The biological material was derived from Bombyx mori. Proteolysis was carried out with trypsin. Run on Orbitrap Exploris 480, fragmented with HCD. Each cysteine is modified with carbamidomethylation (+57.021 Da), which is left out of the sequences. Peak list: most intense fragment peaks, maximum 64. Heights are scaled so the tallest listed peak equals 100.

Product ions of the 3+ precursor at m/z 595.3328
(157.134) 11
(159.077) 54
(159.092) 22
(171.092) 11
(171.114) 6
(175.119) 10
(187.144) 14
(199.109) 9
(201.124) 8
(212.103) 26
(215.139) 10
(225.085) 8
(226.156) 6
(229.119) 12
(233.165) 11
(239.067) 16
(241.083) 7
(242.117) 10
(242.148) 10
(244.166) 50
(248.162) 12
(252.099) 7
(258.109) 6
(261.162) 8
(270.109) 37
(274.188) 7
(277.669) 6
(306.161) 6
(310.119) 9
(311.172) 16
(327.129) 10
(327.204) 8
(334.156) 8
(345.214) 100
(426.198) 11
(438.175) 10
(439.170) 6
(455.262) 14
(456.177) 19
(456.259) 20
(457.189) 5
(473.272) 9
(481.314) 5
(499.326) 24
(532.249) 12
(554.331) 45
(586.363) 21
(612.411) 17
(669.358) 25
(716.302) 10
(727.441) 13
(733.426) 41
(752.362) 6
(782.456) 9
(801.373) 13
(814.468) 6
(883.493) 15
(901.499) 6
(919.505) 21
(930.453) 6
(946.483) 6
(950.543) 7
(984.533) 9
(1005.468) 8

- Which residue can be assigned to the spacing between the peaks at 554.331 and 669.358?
  A gap of 115.027 fits aspartate (D), residue mass 115.027.

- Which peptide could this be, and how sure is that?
  KGSLLIDSSTIDPNVPK (confidence 0.99)

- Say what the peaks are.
  244.166 y2, 554.331 y5, 277.669 y5^2, 669.358 y6, 883.493 y8, 499.326 b5, 612.411 b6, 727.441 b7, 814.468 b8, 901.499 b9, 226.156 y2-H2O, 481.314 b5-H2O, 984.533 b10-H2O, 311.172 internal PNV, 327.129 internal DPN, 426.198 internal DPNV